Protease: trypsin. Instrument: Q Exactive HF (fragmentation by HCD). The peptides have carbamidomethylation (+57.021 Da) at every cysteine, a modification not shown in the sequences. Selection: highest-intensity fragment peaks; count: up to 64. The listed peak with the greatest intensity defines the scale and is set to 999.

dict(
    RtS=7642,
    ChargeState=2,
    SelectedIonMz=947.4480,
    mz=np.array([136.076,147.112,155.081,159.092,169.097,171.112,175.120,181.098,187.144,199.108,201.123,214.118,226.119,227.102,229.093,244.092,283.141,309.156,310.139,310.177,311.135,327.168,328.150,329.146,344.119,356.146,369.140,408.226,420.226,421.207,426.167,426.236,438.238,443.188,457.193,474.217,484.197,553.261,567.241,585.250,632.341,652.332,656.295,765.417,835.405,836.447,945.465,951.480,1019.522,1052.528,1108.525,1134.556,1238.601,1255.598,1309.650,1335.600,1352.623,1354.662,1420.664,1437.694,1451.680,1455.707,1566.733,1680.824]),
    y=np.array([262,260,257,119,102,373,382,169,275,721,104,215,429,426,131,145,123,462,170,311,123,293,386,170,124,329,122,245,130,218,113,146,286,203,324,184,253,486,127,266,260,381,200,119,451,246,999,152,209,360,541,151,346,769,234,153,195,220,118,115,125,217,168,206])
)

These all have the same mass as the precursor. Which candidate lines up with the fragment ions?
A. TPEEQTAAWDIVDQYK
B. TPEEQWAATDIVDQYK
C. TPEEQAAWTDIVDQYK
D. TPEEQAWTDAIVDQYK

D, peptide TPEEQAWTDAIVDQYK. Count of matched b and y ions: 13 for A, 14 for B, 15 for C and 18 for D.

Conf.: high, 99%
Identified fragments: 136.076 Imm-Y, 147.112 y1, 159.092 Imm-W, 171.112 a2, 181.098 b2-H2O, 199.108 b2, 227.102 int. PE, 244.092 int. DQ, 310.139 b3-H2O, 310.177 y2, 311.135 int. EQA-H2O, 328.150 b3, 329.146 int. EQA, 356.146 int. PEE, 420.226 y3-H2O, 421.207 y3-NH3, 438.238 y3, 457.193 b4, 553.261 y4, 567.241 b5-H2O, 585.250 b5, 652.332 y5, 656.295 b6, 765.417 y6, 836.447 y7, 951.480 y8, 1052.528 y9, 1238.601 y10, 1309.650 y11, 1420.664 y12-NH3, 1437.694 y12, 1566.733 y13
Probably mixed in: TIPGATVFYPTDAVSAER (2+, m/z 947.98): 175.120 y1, 632.341 y6, 945.465 y9, 1108.525 y10, 1255.598 y11, 1354.662 y12, 1455.707 y13, 1680.824 y16